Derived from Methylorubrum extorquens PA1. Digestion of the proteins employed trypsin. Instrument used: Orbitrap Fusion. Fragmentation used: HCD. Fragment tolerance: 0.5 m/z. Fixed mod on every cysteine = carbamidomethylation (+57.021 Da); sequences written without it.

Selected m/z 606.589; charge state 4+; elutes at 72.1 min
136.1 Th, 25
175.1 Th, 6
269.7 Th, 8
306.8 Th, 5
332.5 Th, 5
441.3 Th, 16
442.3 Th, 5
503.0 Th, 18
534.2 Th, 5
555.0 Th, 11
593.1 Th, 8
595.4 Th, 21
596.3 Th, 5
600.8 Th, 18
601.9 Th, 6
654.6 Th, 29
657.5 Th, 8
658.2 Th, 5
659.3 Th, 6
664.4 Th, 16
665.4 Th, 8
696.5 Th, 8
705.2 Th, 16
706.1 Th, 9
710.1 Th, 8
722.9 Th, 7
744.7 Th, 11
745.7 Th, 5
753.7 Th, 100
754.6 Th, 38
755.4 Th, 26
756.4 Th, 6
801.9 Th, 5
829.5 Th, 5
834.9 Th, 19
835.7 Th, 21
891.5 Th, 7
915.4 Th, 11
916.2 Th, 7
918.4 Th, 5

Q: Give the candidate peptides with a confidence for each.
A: RVANPGCYPTGAIALLRPLVER
How sure: near certain, 99%

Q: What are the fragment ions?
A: {"y1 +R": 175.1, "y9++": 534.2, "y12++ +GAI": 654.6, "y13++ +T": 705.2, "y14++ +P": 753.7, "y14+++": 503.0, "y15++ +Y": 834.9, "y16++ +C": 915.4, "b4": 441.3, "b5++ +P": 269.7, "b6 +G": 595.4, "b8 +CY": 918.4, "y14-H2O++ or b21-H2O+++": 744.7, "imm. Y": 136.1, "b4 iso1": 442.3}

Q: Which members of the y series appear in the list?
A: y1, y9, y12, y13, y14, y15 and y16.